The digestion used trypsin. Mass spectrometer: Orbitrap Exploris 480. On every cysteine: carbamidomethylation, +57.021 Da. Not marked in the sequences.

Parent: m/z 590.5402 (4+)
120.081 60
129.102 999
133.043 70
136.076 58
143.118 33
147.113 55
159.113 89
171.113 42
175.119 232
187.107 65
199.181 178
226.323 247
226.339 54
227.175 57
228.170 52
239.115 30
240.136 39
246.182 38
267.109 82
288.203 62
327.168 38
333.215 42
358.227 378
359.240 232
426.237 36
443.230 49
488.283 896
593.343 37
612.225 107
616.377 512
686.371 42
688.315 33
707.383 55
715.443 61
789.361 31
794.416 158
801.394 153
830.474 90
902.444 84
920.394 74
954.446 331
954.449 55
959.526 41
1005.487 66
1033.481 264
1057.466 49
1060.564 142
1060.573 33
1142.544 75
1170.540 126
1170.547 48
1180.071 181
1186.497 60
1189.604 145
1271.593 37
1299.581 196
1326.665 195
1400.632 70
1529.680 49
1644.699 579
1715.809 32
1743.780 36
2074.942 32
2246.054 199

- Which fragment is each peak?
  175.119 = y1, 288.203 = y2, 359.240 = y3, 488.283 = y4, 616.377 = y5, 715.443 = y6, 358.227 = y6^2, 830.474 = y7, 1060.564 = y9, 1189.604 = y10, 1326.665 = y11, 2246.054 = y19, 171.113 = b2, 686.371 = b6, 801.394 = b7, 902.444 = b8, 1033.481 = b9, 1170.540 = b10, 1299.581 = b11, 1400.632 = b12, 1529.680 = b13, 1644.699 = b14, 1743.780 = b15, 143.118 = a2, 1005.487 = a9, 1142.544 = a10, 1271.593 = a11, 1180.071 = parent^2, 228.170 = internal VK, 239.115 = internal HE-CO, 267.109 = internal HE

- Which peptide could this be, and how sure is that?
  {"LGLMRDDTMHETEDVKEAIR": "99%"}

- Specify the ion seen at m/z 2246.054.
  At m/z 2246.054 the ion is y19, which denotes the last 19 residues (GLMRDDTMHETEDVKEAIR), charge 1+.

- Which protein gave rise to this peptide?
  Cytochrome b-c1 complex subunit 7 (Uqcrb, K3W4V0), residues 30 to 49.

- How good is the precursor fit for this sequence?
  The theoretical m/z is 590.5400, which gives an error of +0.4 ppm.

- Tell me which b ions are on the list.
  b2, b6, b7, b8, b9, b10, b11, b12, b13, b14 and b15.